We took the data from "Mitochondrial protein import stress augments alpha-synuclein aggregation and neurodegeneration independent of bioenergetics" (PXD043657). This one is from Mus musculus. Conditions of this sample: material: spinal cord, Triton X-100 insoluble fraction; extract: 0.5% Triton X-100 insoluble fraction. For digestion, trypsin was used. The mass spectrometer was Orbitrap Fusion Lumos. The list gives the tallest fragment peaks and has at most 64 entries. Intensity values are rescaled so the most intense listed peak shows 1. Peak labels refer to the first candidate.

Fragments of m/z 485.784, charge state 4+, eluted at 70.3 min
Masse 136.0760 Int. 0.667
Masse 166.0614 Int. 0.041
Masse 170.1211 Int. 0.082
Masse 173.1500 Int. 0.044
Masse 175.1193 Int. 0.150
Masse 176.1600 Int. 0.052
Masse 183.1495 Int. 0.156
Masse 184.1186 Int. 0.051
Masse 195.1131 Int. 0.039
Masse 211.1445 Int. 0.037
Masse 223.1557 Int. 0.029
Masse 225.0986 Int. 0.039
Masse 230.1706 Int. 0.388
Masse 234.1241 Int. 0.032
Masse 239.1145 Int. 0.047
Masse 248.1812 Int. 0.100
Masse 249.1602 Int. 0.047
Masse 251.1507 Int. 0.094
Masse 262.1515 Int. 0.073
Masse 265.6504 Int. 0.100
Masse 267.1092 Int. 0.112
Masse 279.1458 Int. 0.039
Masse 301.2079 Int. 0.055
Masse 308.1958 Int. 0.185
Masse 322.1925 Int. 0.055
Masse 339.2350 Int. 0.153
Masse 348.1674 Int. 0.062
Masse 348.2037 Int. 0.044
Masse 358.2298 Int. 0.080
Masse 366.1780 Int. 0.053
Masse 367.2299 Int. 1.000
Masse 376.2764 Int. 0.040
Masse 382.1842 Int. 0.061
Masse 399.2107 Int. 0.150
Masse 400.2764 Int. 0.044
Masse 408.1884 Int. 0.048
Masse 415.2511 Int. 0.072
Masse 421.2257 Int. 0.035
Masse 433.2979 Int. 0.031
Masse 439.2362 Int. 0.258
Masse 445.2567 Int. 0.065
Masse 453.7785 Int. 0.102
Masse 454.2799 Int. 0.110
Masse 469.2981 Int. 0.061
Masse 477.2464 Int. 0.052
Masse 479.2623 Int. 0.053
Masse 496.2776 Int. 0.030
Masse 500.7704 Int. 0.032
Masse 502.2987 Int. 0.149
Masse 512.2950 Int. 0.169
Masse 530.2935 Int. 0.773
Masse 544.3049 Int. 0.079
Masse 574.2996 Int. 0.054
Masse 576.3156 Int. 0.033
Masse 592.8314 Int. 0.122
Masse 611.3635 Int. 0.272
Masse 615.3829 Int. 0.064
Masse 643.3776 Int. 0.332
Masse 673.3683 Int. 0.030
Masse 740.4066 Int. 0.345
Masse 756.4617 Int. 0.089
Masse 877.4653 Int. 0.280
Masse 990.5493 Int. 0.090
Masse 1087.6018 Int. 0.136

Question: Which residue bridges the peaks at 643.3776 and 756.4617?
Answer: The separation is 113.0841, consistent with leucine or isoleucine (L/I) at residue mass 113.0841.

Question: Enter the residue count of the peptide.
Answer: Length: 14 residues.

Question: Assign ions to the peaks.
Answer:
175.1193,y1
262.1515,y2
399.2107,y3
512.2950,y4
611.3635,y5
740.4066,y6
877.4653,y7
439.2362,y7^2+
990.5493,y8
1087.6018,y9
544.3049,y9^2+
592.8314,y10^2+
367.2299,b1
184.1186,b1^2+
530.2935,b2
265.6504,b2^2+
643.3776,b3
322.1925,b3^2+
756.4617,b4
382.1842,y3-17
339.2350,a1
502.2987,a2
615.3829,a3
183.1495,internal-LP-28
195.1131,internal-PP
211.1445,internal-LP
223.1557,internal-IH-28
225.0986,internal-HS
239.1145,internal-HE-28
251.1507,internal-IH
267.1092,internal-HE
308.1958,internal-LPP
348.1674,internal-HEV-18
348.2037,internal-PIH
366.1780,internal-HEV
445.2567,internal-PPIH
477.2464,internal-PIHE
479.2623,internal-IHEV
574.2996,internal-PPIHE
576.3156,internal-PIHEV
673.3683,internal-PPIHEV
136.0760,Imm-Y
230.1706,whole tag

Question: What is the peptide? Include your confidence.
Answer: {"[+229.1629]-HYLLPPIHEVIHSR": 0.99}